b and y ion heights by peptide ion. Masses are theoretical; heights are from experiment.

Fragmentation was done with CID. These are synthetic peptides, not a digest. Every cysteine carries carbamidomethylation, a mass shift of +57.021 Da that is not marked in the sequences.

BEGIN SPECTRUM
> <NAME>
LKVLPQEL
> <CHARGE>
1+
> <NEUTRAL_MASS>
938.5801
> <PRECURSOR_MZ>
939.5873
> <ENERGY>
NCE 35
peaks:
341.25;30 (b_3)
389.20;30 (y_3)
454.34;60 (b_4)
486.26;1000 (y_4)
551.39;20 (b_5)
599.34;260 (y_5)
679.45;70 (b_6)
698.41;40 (y_6)
808.49;310 (b_7)
826.50;70 (y_7)
END SPECTRUM

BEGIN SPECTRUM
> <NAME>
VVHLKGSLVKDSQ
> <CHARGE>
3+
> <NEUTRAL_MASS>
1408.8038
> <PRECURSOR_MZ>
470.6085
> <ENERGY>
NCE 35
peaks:
199.14;117 (b_2)
289.19;13 (b_5++)
336.20;130 (b_3)
361.22;26 (b_7++)
417.76;130 (b_8++)
449.29;169 (b_4)
477.23;65 (y_4)
481.27;26 (y_9++)
531.35;26 (b_10++)
537.81;182 (y_10++)
576.30;130 (y_5)
577.38;65 (b_5)
588.86;117 (b_11++)
606.34;1000 (y_11++)
632.37;78 (b_12++)
634.40;13 (b_6)
655.88;52 (y_12++)
689.38;26 (y_6)
833.44;26 (y_8)
834.52;26 (b_8)
961.53;26 (y_9)
END SPECTRUM

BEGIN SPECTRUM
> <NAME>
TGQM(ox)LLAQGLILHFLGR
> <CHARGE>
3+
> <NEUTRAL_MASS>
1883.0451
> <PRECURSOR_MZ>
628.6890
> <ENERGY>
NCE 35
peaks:
232.14;30 (y_2)
287.14;60 (b_3)
315.18;50 (y_5++)
345.22;40 (y_3)
371.72;70 (y_6++)
428.26;140 (y_7++)
434.17;120 (b_4)
484.81;60 (y_8++)
492.29;130 (y_4)
513.32;300 (y_9++)
547.25;120 (b_5)
577.35;240 (y_10++)
612.86;980 (y_11++)
660.34;90 (b_6)
669.41;810 (y_12++)
696.89;30 (b_13++)
725.95;740 (y_13++)
731.38;40 (b_7)
742.44;130 (y_6)
770.42;40 (b_14++)
799.47;1000 (y_14++)
826.96;40 (b_15++)
855.52;170 (y_7)
859.43;30 (b_8)
863.50;100 (y_15++)
892.01;30 (y_16++)
916.46;50 (b_9)
1025.63;30 (y_9)
1029.54;90 (b_10)
1142.62;20 (b_11)
END SPECTRUM

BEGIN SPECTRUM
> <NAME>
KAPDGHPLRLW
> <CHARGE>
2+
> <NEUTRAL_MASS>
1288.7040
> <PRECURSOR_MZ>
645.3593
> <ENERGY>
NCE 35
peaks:
205.10;30 (y_1)
352.18;10 (b_7++)
411.24;10 (y_6++)
412.22;130 (b_4)
439.75;50 (y_7++)
469.24;30 (b_5)
474.28;40 (y_3)
486.77;30 (b_9++)
497.27;100 (y_8++)
543.31;210 (b_10++)
545.79;1000 (y_9++)
581.31;200 (y_10++)
587.37;20 (y_4)
606.30;50 (b_6)
684.42;150 (y_5)
816.44;10 (b_8)
821.48;30 (y_6)
878.50;300 (y_7)
993.53;30 (y_8)
1085.62;40 (b_10)
1090.58;90 (y_9)
1161.62;100 (y_10)
END SPECTRUM

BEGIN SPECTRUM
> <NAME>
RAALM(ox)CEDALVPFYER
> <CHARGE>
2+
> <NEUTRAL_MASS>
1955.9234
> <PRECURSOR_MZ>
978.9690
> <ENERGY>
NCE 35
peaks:
711.35;214 (y_5)
900.92;214 (y_15++)
963.40;428 (b_8)
994.54;1000 (y_8)
1109.56;71 (y_9)
1246.59;214 (b_11)
END SPECTRUM

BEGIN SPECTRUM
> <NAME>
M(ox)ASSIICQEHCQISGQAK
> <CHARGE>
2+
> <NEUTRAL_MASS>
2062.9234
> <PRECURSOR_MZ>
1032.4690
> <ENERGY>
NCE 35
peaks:
393.14;77 (b_4)
403.23;77 (y_4)
490.26;385 (y_5)
603.35;154 (y_6)
723.32;77 (y_12++)
731.40;154 (y_7)
779.34;77 (b_7)
779.86;308 (y_13++)
836.40;77 (y_14++)
879.92;385 (y_15++)
891.44;539 (y_8)
923.90;461 (b_16++)
958.95;77 (y_17++)
959.42;231 (b_17++)
1157.54;385 (y_10)
1173.50;154 (b_10)
1285.60;231 (y_11)
1333.53;154 (b_11)
1445.63;1000 (y_12)
1461.59;77 (b_12)
1558.71;539 (y_13)
1574.68;385 (b_13)
END SPECTRUM

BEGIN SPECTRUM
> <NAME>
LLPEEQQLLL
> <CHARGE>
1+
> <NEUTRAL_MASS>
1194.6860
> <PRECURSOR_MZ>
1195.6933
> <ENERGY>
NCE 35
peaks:
614.39;30 (y_5)
710.37;40 (b_6)
838.43;310 (b_7)
951.51;690 (b_8)
969.53;470 (y_8)
1064.60;1000 (b_9)
1082.61;30 (y_9)
END SPECTRUM

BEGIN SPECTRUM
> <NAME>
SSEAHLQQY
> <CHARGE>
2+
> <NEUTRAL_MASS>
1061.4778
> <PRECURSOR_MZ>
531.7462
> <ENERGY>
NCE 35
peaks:
175.07;38 (b_2)
182.08;250 (y_1)
310.14;337 (y_2)
375.15;25 (b_4)
377.18;38 (b_7++)
438.20;50 (y_3)
441.21;1000 (b_8++)
444.71;25 (y_7++)
488.23;12 (y_8++)
512.21;75 (b_5)
551.28;38 (y_4)
625.29;137 (b_6)
688.34;50 (y_5)
753.35;975 (b_7)
759.38;62 (y_6)
881.41;875 (b_8)
888.42;88 (y_7)
END SPECTRUM

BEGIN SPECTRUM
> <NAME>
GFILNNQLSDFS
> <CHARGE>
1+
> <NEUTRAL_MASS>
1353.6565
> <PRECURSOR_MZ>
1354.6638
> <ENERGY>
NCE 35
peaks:
568.26;10 (y_5)
659.35;10 (b_6)
696.32;40 (y_6)
787.41;20 (b_7)
810.36;30 (y_7)
900.49;110 (b_8)
924.41;40 (y_8)
987.53;70 (b_9)
1037.49;120 (y_9)
1102.55;310 (b_10)
1150.57;30 (y_10)
1249.62;1000 (b_11)
1297.64;20 (y_11)
END SPECTRUM

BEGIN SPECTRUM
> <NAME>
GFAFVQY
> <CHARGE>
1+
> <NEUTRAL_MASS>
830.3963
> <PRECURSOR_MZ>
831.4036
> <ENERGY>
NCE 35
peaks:
276.13;70 (b_3)
310.14;90 (y_2)
409.21;120 (y_3)
423.20;210 (b_4)
522.27;1000 (b_5)
556.28;80 (y_4)
627.31;80 (y_5)
650.33;930 (b_6)
END SPECTRUM

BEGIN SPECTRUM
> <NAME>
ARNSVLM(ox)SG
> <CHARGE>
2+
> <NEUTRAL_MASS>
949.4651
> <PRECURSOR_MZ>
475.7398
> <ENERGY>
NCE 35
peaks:
163.07;314 (y_2)
228.15;59 (b_2)
310.11;549 (y_3)
394.71;647 (b_7++)
423.19;686 (y_4)
429.22;686 (b_4)
438.22;824 (b_8++)
522.26;59 (y_5)
528.29;843 (b_5)
641.37;824 (b_6)
723.33;98 (y_7)
788.41;1000 (b_7)
END SPECTRUM

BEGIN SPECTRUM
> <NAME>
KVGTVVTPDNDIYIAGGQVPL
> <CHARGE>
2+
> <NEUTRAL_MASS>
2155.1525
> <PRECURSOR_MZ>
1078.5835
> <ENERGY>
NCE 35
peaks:
485.31;30 (b_5)
570.32;20 (y_6)
584.38;110 (b_6)
641.36;30 (y_7)
685.42;250 (b_7)
754.45;20 (y_8)
758.41;10 (b_14++)
782.48;20 (b_8)
793.92;30 (b_15++)
822.44;10 (b_16++)
850.95;30 (b_17++)
897.50;120 (b_9)
914.98;170 (b_18++)
917.51;40 (y_9)
964.51;1000 (b_19++)
1011.55;30 (b_10)
1013.04;80 (b_20++)
1030.59;20 (y_10)
1126.57;40 (b_11)
1145.62;20 (y_11)
1239.66;70 (b_12)
1259.66;20 (y_12)
1374.69;20 (y_13)
1402.72;70 (b_13)
1471.74;210 (y_14)
1515.81;130 (b_14)
1572.79;80 (y_15)
1586.84;100 (b_15)
1643.86;20 (b_16)
1671.86;10 (y_16)
1700.89;10 (b_17)
1828.94;40 (b_18)
1928.01;110 (b_19)
1929.00;80 (y_19)
END SPECTRUM